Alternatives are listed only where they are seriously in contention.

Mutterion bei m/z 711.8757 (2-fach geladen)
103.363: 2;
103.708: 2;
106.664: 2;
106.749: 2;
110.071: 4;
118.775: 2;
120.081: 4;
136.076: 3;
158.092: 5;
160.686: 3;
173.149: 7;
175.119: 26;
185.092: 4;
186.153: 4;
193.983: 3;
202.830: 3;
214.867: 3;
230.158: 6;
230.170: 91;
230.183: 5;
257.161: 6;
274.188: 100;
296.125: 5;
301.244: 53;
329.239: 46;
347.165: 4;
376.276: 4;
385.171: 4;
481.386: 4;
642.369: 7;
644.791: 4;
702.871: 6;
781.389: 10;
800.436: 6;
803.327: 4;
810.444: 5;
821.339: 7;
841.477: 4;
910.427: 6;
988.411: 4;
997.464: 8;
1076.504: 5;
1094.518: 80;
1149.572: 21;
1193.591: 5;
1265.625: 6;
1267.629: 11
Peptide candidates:
1. [TMT6plex]-VPSEASFSDVR (near certain, 99%)
PTMs: a TMT 6/10/11-plex tag on the N-terminus
Chemical formula: C59[13C]4H100N15[15N]O21
Explained intensity: 81%
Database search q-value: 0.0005
Source protein: Conserved oligomeric Golgi complex subunit 3 (COG3, A0A8C0YZF2)
Position in protein: 511-521
Organism: Canis lupus
Precursor neutral mass: 1421.737 Da
Residues whose order the peaks leave open: A5-S6, F7-D9
Annotated peaks: 274.188: y2; 230.170: intact tag; 1094.518: y10; 301.244: a1; 329.239: b1; 175.119: y1; 1149.572: b9; 781.389: y7; 997.464: y9; 642.369: b4; 800.436: b6; 257.161: y2-NH3; 910.427: y8; 702.871: precursor-H2O²⁺; 1076.504: y10-H2O; 158.092: y1-NH3; 120.081: imm F; 385.171: int. PSEA; 347.165: y6-NH3²⁺; 185.092: int. PS

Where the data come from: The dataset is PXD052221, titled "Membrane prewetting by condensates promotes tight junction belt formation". Organism(s): Canis lupus familiaris. Digest: trypsin. The instrument used was Orbitrap Fusion Lumos.